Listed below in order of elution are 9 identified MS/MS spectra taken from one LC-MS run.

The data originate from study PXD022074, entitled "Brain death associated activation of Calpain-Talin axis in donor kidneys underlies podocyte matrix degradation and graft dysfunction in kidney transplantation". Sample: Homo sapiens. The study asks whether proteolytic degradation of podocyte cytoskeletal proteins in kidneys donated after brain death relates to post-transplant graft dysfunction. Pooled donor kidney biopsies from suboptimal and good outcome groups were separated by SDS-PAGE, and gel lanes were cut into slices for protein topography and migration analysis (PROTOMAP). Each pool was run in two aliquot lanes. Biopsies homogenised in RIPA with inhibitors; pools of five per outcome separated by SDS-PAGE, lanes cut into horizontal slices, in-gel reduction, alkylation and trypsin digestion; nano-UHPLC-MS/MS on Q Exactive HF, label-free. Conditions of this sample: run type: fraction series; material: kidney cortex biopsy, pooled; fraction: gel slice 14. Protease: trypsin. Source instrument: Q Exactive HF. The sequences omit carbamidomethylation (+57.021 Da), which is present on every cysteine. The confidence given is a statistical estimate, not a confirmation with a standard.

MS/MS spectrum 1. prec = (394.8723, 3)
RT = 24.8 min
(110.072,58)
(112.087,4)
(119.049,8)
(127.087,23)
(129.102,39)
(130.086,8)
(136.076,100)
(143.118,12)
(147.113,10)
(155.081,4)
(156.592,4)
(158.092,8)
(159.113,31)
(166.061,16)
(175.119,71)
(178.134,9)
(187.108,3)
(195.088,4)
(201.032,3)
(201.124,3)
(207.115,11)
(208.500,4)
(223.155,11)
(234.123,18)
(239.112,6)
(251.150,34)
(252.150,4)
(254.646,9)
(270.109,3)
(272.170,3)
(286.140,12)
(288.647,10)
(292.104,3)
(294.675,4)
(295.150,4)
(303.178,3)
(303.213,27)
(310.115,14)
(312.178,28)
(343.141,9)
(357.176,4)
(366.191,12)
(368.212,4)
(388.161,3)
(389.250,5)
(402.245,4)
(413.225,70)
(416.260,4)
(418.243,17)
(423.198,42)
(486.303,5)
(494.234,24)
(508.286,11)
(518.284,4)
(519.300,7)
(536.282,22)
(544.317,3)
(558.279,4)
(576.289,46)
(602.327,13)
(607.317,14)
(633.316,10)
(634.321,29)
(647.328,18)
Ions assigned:
immonium Y	136.076
y1	175.119
y3	413.225
immonium H	110.072
y4	576.289
b4	423.198
b2	251.150
y2	312.178
b5	536.282
y5	647.328
internal HGD	310.115
b6	607.317
internal GDL	286.140
a2	223.155
a5	508.286
y3++	207.115
y4++	288.647
y1-NH3	158.092
internal TH	239.112
y2++	156.592
y4-H2O	558.279
internal HG	195.088
y9+++	357.176
y2-NH3	295.150
immonium R-NH3	112.087
Interpretation: LHGDLAYTHR - 99%

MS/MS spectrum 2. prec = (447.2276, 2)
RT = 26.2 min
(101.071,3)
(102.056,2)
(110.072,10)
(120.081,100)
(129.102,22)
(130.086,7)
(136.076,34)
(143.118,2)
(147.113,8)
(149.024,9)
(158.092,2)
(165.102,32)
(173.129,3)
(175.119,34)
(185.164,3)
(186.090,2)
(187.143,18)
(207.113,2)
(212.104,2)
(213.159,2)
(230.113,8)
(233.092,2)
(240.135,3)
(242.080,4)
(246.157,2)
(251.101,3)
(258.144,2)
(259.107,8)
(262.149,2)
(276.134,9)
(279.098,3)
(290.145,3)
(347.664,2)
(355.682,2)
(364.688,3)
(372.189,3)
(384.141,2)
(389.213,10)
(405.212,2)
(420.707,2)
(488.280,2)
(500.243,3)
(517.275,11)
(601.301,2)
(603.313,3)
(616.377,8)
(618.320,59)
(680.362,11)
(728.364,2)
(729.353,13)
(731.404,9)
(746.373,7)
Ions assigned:
immonium F	120.081
y5	618.320
y1	175.119
y6-NH3	729.353
y4	517.275
y3	389.213
b2	276.134
b2-NH3	259.107
internal QT	230.113
y6	746.373
y3-NH3	372.189
y2	290.145
y6-H2O++	364.688
y4-NH3	500.243
immonium Q	101.071
y1-NH3	158.092
y6-H2O	728.364
internal QT-H2O	212.104
Interpretation: FQTQVDR - 99%

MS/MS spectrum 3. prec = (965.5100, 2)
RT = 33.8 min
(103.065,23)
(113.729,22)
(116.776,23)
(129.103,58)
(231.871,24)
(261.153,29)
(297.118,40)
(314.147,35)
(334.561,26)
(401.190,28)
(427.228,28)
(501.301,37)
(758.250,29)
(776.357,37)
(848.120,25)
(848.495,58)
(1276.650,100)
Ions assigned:
y11	1276.650
y1-H2O	129.103
y7	848.495
b3-NH3	297.118
y4	501.301
b3	314.147
b4	427.228
Interpretation: QGQIINPSEDPHLPKEK - 90%

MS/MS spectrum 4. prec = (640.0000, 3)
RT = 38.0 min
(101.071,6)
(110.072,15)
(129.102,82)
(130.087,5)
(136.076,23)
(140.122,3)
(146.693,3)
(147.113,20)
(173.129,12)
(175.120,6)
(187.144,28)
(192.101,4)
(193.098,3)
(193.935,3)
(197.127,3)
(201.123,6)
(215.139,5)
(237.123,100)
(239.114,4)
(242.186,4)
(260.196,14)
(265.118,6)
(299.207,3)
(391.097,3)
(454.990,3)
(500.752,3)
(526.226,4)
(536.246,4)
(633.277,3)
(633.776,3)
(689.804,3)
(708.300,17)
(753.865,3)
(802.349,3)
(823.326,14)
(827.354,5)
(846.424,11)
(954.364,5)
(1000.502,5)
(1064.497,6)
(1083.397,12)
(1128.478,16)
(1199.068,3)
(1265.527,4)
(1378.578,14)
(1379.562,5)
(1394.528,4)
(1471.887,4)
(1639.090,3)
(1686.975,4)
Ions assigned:
y6	708.300
y7	823.326
y12	1378.578
y9	1083.397
y1	175.120
y8	954.364
y4	536.246
b2	242.186
y12++	689.804
y13++	753.865
y5-H2O	633.277
Interpretation: IKVAKPVVEMDGDEMTR - 99%

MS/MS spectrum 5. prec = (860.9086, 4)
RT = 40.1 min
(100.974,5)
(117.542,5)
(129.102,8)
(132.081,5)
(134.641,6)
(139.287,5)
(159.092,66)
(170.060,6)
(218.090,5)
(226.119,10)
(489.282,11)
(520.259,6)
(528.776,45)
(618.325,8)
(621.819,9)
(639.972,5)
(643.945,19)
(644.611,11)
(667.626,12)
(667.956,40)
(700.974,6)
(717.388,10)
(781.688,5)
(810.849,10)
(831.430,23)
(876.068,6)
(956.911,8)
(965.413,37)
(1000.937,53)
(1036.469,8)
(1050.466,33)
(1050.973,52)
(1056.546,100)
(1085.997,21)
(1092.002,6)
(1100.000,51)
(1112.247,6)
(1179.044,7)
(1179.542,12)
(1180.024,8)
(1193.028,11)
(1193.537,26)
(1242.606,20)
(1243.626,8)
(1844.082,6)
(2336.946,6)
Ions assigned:
y9	1056.546
immonium W	159.092
b17++	1000.937
b18++ iso1	1050.973
b19++	1100.000
y9++	528.776
b16++	965.413
b18++	1050.466
b20++ iso1	1193.537
y7	831.430
y10	1242.606
b16+++	643.945
b17+++	667.626
b20++	1193.028
y4	489.282
internal PQ	226.119
b13++	810.849
y6	717.388
y10++	621.819
b16-NH3++	956.911
y5	618.325
y9-NH3++	520.259
Interpretation: EQHGRDESVHRCEPPDAVVWPQNVEQVSR - 90%

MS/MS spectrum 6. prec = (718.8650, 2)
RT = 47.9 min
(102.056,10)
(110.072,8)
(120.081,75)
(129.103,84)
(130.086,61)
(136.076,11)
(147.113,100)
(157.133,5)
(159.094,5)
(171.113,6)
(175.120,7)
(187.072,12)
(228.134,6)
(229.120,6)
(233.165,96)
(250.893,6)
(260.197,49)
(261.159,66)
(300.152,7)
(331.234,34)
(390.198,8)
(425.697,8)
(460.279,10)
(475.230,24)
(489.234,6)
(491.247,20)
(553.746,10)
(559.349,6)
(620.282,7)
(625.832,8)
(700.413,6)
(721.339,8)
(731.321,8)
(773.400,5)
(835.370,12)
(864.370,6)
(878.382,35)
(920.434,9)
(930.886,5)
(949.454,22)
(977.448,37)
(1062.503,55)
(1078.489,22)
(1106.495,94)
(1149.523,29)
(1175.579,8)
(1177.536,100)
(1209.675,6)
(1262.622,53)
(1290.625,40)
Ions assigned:
b10	1177.536
y1	147.113
b9	1106.495
y1-H2O	129.103
immonium F	120.081
y1-NH3	130.086
a11	1262.622
y2	260.197
b11	1290.625
b8	977.448
b7	878.382
y3	331.234
a8	949.454
b2	187.072
b9++	553.746
immonium E	102.056
y4	460.279
y10++	625.832
b6	731.321
b3	300.152
internal VE	229.120
b8++	489.234
y5	559.349
Interpretation: GELCRDFVEALK - 99%
Likely interfering peptide: LFIGGLNTETNEK (2+), giving b2 261.159, y3 390.198, y4 491.247, y6 721.339, y10 1062.503

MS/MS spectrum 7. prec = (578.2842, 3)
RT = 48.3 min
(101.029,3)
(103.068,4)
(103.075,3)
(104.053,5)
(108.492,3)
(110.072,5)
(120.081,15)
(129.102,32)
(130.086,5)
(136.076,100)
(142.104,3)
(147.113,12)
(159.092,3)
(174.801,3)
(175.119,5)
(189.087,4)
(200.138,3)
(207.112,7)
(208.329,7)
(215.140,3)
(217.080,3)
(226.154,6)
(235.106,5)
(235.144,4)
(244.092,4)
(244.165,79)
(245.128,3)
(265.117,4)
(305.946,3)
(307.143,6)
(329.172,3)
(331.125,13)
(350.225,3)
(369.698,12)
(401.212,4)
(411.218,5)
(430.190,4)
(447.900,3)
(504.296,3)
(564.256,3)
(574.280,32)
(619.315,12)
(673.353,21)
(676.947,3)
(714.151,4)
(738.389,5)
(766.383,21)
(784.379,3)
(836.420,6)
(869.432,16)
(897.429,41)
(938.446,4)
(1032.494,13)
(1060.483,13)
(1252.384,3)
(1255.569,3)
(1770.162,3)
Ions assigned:
immonium Y	136.076
y2	244.165
b7	897.429
y5	574.280
y1-H2O	129.102
b6	766.383
y6	673.353
a7	869.432
immonium F	120.081
b8	1060.483
internal SQD	331.125
a8	1032.494
y1	147.113
b5	619.315
a2	207.112
y7	836.420
y2-H2O	226.154
immonium M	104.053
a6	738.389
b2	235.106
y1-NH3	130.086
internal VSQD	430.190
internal QD	244.092
b4	504.296
Interpretation: AYLRDFMYVSQDPK - 99%

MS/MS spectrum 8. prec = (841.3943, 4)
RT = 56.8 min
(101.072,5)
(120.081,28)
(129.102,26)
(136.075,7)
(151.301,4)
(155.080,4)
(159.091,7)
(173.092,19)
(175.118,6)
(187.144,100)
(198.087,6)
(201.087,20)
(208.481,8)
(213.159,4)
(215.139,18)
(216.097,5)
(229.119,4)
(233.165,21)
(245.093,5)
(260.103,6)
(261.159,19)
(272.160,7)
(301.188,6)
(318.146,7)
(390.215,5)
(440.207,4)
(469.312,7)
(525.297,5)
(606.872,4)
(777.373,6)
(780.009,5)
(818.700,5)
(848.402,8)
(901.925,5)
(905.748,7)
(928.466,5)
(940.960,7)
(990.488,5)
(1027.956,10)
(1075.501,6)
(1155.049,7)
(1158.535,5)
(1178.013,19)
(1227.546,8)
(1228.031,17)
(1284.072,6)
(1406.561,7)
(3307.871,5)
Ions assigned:
immonium F	120.081
b2	201.087
y19++	1178.013
a2	173.092
y16++	1027.956
y7	848.402
y20++	1227.546
immonium Y	136.075
immonium W	159.091
y1	175.118
y6	777.373
y9	1158.535
y20+++	818.700
immonium Q	101.072
Interpretation: AESTFLFLVGQDDHNWKSEFYANEACKR - 90%

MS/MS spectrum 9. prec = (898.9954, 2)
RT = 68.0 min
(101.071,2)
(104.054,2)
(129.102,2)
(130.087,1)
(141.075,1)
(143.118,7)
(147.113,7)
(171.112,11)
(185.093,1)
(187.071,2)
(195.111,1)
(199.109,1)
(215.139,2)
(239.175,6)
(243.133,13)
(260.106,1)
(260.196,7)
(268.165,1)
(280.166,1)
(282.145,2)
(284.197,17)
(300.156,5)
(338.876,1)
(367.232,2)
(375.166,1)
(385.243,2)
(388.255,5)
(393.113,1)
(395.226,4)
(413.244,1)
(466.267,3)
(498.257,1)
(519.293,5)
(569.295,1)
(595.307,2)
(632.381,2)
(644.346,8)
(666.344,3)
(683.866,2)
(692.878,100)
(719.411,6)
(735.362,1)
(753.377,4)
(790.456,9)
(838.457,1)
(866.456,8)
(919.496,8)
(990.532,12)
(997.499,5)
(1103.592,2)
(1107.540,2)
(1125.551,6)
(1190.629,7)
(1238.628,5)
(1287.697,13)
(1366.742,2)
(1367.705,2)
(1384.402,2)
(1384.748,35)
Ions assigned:
y13++	692.878
y13	1384.748
b3	284.197
y12	1287.697
internal LE	243.133
y9	990.532
b2	171.112
y7	790.456
y8	919.496
y12++	644.346
y11	1190.629
a2	143.118
y2	260.196
y1	147.113
y6	719.411
y4	519.293
y3	388.255
b4-H2O	395.226
internal PPSLA	466.267
immonium M	104.054
y10	1103.592
internal PPS	282.145
y1-H2O	129.102
y13-NH3	1367.705
internal PPSLAE	595.307
a4	385.243
internal LE-CO	215.139
y13-H2O++	683.866
immonium Q	101.071
y13-H2O	1366.742
y5	632.381
internal PSLAEA	569.295
y1-NH3	130.087
internal MQ	260.106
internal PS	185.093
internal PP	195.111
internal PSLAE	498.257
b4	413.244
Interpretation: GLLEPPSLAEASLMQLK - 99%